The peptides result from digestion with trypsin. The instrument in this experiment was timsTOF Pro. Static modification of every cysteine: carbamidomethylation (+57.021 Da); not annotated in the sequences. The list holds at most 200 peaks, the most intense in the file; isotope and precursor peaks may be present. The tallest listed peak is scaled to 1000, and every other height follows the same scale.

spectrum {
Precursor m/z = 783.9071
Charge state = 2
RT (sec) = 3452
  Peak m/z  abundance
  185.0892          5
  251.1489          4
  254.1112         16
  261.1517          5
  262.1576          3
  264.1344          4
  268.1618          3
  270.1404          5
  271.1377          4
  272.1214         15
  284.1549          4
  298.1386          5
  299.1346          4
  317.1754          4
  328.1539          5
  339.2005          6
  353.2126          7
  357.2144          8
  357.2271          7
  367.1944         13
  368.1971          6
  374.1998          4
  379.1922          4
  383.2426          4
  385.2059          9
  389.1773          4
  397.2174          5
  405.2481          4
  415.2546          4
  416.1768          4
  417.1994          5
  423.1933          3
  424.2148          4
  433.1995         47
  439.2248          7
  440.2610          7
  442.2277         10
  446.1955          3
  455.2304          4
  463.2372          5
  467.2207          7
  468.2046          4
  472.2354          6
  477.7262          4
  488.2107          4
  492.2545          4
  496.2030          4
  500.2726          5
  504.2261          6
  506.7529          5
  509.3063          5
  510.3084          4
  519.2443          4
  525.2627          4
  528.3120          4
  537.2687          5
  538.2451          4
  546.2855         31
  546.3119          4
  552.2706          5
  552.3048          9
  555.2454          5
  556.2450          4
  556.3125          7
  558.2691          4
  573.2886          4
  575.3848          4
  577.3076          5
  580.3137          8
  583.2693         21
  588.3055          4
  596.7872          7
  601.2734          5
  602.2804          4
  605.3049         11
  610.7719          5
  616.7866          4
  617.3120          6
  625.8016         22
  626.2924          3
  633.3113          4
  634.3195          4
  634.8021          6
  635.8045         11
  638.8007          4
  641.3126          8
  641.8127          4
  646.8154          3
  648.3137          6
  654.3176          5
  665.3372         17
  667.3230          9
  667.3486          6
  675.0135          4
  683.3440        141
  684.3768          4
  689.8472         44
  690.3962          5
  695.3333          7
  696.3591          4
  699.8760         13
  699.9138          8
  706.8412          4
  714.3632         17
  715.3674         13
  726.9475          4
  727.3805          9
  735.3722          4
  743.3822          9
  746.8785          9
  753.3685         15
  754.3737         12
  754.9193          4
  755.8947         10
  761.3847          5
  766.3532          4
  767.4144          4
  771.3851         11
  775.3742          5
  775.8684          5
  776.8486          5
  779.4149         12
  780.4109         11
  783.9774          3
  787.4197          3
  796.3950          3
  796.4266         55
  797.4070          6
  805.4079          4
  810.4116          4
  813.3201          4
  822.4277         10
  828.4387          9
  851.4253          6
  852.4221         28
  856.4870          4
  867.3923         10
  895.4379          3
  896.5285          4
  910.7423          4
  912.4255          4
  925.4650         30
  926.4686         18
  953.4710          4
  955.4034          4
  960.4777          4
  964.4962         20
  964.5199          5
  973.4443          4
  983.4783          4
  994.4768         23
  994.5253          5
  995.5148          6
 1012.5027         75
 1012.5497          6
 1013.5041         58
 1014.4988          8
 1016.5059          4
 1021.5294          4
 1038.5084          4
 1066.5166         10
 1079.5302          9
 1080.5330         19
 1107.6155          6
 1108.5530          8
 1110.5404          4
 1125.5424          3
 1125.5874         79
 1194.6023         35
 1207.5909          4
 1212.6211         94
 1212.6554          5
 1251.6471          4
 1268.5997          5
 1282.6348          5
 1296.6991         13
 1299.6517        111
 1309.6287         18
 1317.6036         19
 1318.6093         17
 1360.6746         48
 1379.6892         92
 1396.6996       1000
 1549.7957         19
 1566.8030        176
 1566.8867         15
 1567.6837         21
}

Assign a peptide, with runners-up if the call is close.
GLPSSLSELHLDGNK
Estimated confidence: high, 99%
Other candidates: none

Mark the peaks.
y13	1396.70
p	1566.80
y6	683.34
y12	1299.65
y11	1212.62
y10	1125.59
y9	1012.50
y9 iso1	1013.50
y7	796.43
y4	433.20
y13-H2O++	689.85
y11-H2O	1194.60
y5	546.29
y8	925.47
y8 iso1	926.47
y6-H2O	665.34
int. PSS-H2O	254.11
int. PSS	272.12
b8-H2O	753.37
b8-H2O iso1	754.37
b8	771.39
b5	442.23
int. LPSS	385.21
y14-NH3++	746.88
y9 iso2	1014.50
y10-NH3	1108.55
int. SELH	467.22
int. PSSLS	472.24
int. SLSE	417.20
y12-NH3	1282.63
int. PS	185.09
y2	261.15
y9++	506.75
y8++	463.24
y4-NH3	416.18
int. LH	251.15
b5-H2O	424.21
b10	1021.53
b3	268.16
int. HLDG	423.19

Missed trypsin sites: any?
None present.

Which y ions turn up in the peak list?
y2, y4, y5, y6, y7, y8, y9, y10, y11, y12 and y13.

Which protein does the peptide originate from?
Decorin (DCN, A0AAD8DDF3, Acipenser oxyrinchus), residues 225 to 239 (shared; other genes: 1).